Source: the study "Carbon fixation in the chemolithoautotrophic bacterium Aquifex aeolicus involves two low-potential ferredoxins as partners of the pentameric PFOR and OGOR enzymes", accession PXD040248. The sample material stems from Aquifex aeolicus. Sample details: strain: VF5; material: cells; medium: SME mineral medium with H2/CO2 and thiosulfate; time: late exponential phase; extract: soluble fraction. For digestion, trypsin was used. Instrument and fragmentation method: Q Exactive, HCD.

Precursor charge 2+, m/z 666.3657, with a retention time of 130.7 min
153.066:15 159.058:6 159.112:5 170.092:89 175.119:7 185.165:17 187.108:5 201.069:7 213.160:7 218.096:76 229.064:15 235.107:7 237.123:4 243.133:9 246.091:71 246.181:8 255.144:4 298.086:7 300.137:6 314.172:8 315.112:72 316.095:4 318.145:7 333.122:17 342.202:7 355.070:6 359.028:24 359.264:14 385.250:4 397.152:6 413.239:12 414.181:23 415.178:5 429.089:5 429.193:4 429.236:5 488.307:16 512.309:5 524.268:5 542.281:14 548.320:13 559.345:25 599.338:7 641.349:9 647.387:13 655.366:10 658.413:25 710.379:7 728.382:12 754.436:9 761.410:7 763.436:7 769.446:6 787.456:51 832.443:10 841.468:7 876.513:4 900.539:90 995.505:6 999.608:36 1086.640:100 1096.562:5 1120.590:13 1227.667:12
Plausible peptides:
- NMSVLEVAELVK - 99%
Molecular formula: C58H102N14O19S
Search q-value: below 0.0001
Observed mass: 1330.717 Da
Order not fixed by the main ion series: N1-M2, V11-K12
Peaks accounted for: 246.181 is y(2), 359.264 is y(3), 488.307 is y(4), 559.345 is y(5), 658.413 is y(6), 787.456 is y(7), 900.539 is y(8), 999.608 is y(9), 1086.640 is y(10), 246.091 is b(2), 333.122 is b(3), 769.446 is y(7)-H2O, 229.064 is b(2)-NH3, 315.112 is b(3)-H2O, 316.095 is b(3)-NH3, 414.181 is b(4)-H2O, 218.096 is a(2), 159.112 is internal SV-CO, 185.165 is internal VL-CO, 187.108 is internal SV, 213.160 is internal VL, 243.133 is internal LE, 300.137 is internal MSV-H2O, 314.172 is internal AEL, 318.145 is internal MSV, 342.202 is internal VLE, 413.239 is internal LEVA, 429.236 is internal SVLE